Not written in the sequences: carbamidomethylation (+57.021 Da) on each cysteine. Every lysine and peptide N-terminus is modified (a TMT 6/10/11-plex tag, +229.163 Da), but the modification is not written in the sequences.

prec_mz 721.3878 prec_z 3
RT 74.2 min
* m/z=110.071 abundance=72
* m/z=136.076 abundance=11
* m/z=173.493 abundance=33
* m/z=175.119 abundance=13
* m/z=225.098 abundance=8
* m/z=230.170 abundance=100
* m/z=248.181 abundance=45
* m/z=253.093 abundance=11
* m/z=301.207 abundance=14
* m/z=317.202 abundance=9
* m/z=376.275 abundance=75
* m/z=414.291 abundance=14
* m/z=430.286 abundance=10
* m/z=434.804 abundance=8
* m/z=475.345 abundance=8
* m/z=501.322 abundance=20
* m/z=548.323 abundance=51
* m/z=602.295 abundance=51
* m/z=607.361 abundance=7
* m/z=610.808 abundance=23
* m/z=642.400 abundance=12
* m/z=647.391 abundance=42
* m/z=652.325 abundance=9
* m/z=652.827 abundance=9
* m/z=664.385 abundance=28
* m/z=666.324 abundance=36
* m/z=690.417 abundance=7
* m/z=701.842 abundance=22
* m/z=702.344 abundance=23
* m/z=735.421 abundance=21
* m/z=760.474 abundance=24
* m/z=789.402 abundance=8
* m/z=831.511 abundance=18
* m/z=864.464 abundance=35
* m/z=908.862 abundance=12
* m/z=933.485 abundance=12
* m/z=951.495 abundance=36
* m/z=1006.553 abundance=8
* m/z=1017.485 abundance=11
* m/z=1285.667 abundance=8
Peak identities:
  110.071 immonium H
  136.076 immonium Y
  225.098 int SH
  230.170 cleaved tag
  253.093 int HD
  317.202 b1
  376.275 y1
  430.286 b2
  501.322 b3
  548.323 y3
  602.295 b9^2
  647.391 y4
  664.385 b4
  666.324 b10^2
  701.842 b11^2
  702.344 b11^2 iso1
  735.421 b5
  760.474 y5
  831.511 y6
  864.464 b6
  933.485 b7-18
  951.495 b7
Proposed peptide: SIAYAESHDQALVGDK
P(correct): 99%
Modifications: only the fixed ones
Chemical formula: C89[13C]8H154N22[15N]2O31
Monoisotopic mass: 2161.1421 Da
Bond coverage: 13 of 15
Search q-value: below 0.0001
Measured neutral mass: 2161.142 Da
Residues the ladder does not order: H8-D9, G14-D15

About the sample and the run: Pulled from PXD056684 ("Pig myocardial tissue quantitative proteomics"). Species sampled: Sus scrofa domesticus. Experimental condition: strain: Large White; material: myocardial tissue. The peptides result from digestion with trypsin. Instrument = Orbitrap Fusion; fragmentation = HCD.